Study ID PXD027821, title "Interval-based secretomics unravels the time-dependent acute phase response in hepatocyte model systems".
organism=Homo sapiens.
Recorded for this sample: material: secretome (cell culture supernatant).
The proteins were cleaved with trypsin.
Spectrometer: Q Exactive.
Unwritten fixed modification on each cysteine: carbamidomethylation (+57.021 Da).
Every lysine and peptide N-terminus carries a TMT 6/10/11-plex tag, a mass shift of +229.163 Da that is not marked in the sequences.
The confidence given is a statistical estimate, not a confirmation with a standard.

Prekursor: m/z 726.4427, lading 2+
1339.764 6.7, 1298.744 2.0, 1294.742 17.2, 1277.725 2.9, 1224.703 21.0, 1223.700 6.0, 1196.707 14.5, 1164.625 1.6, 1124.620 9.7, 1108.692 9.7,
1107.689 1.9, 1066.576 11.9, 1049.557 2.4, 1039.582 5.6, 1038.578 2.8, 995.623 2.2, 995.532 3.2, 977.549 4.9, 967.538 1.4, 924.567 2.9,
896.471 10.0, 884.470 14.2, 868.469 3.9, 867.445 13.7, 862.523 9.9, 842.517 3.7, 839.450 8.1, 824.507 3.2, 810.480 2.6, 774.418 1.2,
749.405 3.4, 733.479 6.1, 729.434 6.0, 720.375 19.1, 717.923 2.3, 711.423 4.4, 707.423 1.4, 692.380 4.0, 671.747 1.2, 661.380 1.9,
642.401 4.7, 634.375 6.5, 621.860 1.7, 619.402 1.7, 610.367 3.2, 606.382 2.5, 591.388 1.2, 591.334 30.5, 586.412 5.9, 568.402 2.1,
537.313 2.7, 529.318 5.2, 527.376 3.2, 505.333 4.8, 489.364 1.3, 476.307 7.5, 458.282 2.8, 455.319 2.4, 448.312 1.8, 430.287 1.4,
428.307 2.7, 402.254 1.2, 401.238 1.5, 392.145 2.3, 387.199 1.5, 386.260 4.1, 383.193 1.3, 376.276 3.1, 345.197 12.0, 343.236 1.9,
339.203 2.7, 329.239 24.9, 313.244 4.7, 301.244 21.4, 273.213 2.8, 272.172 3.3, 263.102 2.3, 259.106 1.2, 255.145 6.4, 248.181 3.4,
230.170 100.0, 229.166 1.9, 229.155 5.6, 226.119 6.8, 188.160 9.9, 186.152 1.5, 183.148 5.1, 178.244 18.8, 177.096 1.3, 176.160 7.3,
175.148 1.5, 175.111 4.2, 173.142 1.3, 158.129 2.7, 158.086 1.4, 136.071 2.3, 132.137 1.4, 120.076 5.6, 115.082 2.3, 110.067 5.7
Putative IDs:
* DIALSLPQLPR, probability 0.90
PTMs: only the fixed ones | Chemical formula: C63[13C]4H115N16[15N]O18 | Precursor error: -0.1 ppm | Explained intensity: 26% | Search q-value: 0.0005 | Protein match: FAST kinase domain-containing protein 2, mitochondrial (FASTKD2, Q9NYY8) | Protein positions: 557-567 | Protein's organism: Homo sapiens | Neutral mass: 1450.871 Da
Ions assigned: 230.170 intact tag, 255.145 y2-NH3+, 272.172 y2+, 345.197 b1+, 430.287 a2+, 458.282 b2+, 529.318 b3+, 610.367 y5+, 642.401 b4+, 711.423 b5-H2O+, 717.923 precursor-NH3++, 729.434 b5+, 810.480 y7+, 824.507 b6-H2O+, 842.517 b6+, 1107.689 y10+